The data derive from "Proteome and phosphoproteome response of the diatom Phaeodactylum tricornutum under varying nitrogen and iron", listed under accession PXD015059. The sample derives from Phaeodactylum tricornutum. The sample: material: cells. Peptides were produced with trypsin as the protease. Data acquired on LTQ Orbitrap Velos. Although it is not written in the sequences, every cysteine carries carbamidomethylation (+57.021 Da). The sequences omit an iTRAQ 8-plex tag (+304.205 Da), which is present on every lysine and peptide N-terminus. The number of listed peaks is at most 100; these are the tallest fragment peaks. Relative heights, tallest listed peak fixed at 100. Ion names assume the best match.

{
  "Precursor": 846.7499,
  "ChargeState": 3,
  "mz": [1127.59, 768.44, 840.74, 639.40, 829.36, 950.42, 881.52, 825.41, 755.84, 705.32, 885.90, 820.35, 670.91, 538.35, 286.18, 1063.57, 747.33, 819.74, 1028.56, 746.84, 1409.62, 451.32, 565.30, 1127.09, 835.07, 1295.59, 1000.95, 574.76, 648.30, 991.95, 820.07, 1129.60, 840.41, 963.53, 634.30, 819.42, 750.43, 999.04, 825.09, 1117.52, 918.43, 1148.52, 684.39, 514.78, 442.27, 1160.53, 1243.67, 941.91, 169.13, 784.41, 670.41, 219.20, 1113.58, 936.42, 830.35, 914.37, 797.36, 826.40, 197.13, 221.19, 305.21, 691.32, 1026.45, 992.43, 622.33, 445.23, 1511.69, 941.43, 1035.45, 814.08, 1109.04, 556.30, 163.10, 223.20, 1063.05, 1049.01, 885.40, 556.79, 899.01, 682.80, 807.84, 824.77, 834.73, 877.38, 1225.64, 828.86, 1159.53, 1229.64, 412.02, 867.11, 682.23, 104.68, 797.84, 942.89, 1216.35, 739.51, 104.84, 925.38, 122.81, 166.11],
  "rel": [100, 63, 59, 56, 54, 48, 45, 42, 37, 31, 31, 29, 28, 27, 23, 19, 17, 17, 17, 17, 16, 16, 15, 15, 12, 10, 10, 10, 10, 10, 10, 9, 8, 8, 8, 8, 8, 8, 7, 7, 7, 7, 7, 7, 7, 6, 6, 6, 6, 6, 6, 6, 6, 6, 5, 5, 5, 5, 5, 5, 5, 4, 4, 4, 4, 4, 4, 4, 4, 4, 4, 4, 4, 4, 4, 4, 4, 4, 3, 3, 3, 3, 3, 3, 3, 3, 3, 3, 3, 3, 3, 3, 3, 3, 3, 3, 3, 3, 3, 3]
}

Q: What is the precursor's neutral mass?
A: Neutral mass: 2537.228 Da; formula: (m/z − 1.00728) × 3.

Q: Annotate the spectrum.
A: y1 (451.32), y2 (538.35), y3 (639.40), y4 (768.44), y5 (881.52), y6 (1028.56), y6++ (514.78), y7 (1129.60), y7++ (565.30), y8++ (622.33), y14++ (992.43), b1 (442.27), b3 (684.39), b7 (1148.52), b7++ (574.76), b8 (1295.59), b8++ (648.30), b9 (1409.62), b9++ (705.32), b10++ (755.84), b11++ (829.36), b12++ (885.90), b13++ (950.42), b14++ (1000.95), y4-H2O (750.43), y7-H2O++ (556.30), y7-NH3++ (556.79), y8-H2O (1225.64), b10-H2O++ (746.84), b10-NH3++ (747.33), b11-H2O++ (820.35), b12-NH3++ (877.38), b13-NH3++ (941.91), b14-H2O++ (991.95), b15-H2O++ (1035.45), precursor-CH4SO+++ (825.41), precursor-H2O+++ (840.74)

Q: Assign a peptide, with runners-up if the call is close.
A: HLESM[+15.9949]DDFNTM[+15.9949]LETSK, very strong